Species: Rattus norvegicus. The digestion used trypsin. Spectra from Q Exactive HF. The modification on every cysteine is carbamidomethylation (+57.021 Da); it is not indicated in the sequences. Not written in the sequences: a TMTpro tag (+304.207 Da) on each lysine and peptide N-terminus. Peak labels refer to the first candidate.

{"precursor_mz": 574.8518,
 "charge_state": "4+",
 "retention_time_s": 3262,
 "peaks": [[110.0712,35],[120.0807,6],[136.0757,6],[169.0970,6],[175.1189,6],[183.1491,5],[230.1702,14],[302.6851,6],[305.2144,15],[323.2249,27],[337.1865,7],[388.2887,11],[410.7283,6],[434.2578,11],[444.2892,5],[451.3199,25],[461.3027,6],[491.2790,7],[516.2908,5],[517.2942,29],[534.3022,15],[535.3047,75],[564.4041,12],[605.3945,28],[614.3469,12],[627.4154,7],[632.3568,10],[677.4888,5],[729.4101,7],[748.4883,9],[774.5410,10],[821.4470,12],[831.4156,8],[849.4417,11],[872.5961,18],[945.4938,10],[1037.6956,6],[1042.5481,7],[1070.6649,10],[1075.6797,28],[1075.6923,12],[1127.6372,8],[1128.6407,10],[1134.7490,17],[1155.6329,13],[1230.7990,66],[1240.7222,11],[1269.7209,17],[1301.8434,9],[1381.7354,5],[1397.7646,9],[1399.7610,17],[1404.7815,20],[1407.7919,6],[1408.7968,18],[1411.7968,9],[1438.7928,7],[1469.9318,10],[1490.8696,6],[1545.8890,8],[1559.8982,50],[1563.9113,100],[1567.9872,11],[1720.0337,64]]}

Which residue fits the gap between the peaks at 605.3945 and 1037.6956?
A difference of 432.3011 is observed; it matches lysine (K) with a TMTpro tag, residue mass 432.3021.

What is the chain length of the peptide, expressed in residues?
It contains 14 residues.

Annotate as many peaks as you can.
535.3047 → b2
517.2942 → b2-H2O
605.3945 → y3
451.3199 → y1
1134.7490 → y5
305.2144 → cleaved tag
614.3469 → b3-H2O
434.2578 → b1
1567.9872 → y10
632.3568 → b3
337.1865 → int. PPAA
627.4154 → int. PPK
729.4101 → b4
1037.6956 → y4

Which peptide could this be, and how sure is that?
ETPPPPAAPPKPGK, probability 99%

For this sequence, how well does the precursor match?
The calculated value is m/z 574.8516, and the resulting error is +0.4 ppm.

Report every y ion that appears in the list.
y1, y3, y4, y5 and y10.

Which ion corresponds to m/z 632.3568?
The signal at m/z 632.3568 is annotated b3: the first 3 residues (ETP), charge 1+.

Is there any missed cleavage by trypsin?
No missed sites.